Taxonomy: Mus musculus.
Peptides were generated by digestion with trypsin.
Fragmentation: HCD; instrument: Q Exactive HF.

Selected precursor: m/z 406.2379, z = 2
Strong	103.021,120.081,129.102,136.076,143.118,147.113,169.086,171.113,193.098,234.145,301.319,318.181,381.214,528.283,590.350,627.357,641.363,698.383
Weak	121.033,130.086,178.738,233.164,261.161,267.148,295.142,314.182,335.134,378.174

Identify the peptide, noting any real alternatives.
LGLFFSK (confidence 0.99)

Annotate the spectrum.
147.11 (y1); 234.15 (y2); 381.21 (y3); 528.28 (y4); 641.36 (y5); 698.38 (y6); 171.11 (b2); 129.10 (y1-H2O); 130.09 (y1-NH3); 143.12 (a2); 233.16 (internal LF-CO); 261.16 (internal LF); 267.15 (internal FF-CO); 295.14 (internal FF); 318.18 (internal GLF); 120.08 (imm. F)

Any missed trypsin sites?
Count: 0.